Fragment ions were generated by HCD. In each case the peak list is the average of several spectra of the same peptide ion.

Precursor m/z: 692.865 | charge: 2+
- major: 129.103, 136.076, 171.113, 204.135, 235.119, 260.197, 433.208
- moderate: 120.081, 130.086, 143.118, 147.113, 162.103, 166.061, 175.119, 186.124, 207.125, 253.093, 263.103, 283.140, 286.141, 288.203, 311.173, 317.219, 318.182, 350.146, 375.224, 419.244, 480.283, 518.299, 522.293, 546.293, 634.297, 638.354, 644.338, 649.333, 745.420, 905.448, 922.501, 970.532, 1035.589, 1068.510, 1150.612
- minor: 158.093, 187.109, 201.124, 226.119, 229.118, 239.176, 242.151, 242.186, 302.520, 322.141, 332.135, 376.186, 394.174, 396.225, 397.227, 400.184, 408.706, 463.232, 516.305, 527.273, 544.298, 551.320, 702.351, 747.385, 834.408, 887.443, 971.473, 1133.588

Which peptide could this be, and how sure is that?
PHDLGNISAYLGK
How sure: 99%
Alternatives: none

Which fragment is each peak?
235.12  b2
204.14  y2
171.11  int(LG)
136.08  imm Y
129.10  y1-H2O
147.11  y1
143.12  int(LG-CO)
1150.61  y11
644.34  y12(2+)
317.22  y3
350.15  b3
253.09  int(HD)
518.30  y10(2+)
130.09  y1-NH3
905.45  b9
207.13  a2
480.28  y4
638.35  y6
1035.59  y10
922.50  y9
186.12  y2-H2O
1068.51  b10
634.30  b6
286.14  int(DLG)
747.39  b7
551.32  y5
201.12  int(IS)
887.44  b9-H2O
834.41  b8
463.23  b4
332.14  b3-H2O
229.12  int(DL)
1133.59  y11-NH3
187.11  y2-NH3
400.18  int(DLGN)
322.14  int(SAY)
408.71  b8-H2O(2+)

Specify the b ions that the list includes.
b2, b3, b4, b6, b7, b8, b9 and b10.

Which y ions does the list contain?
y1, y2, y3, y4, y5, y6, y9, y10, y11 and y12.

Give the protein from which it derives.
L-lactate dehydrogenase (lldD, P33232), residues 201 to 213.

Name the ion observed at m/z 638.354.
The peak at m/z 638.354 is assigned to y6, which represents the last 6 residues (SAYLGK), charge 1+.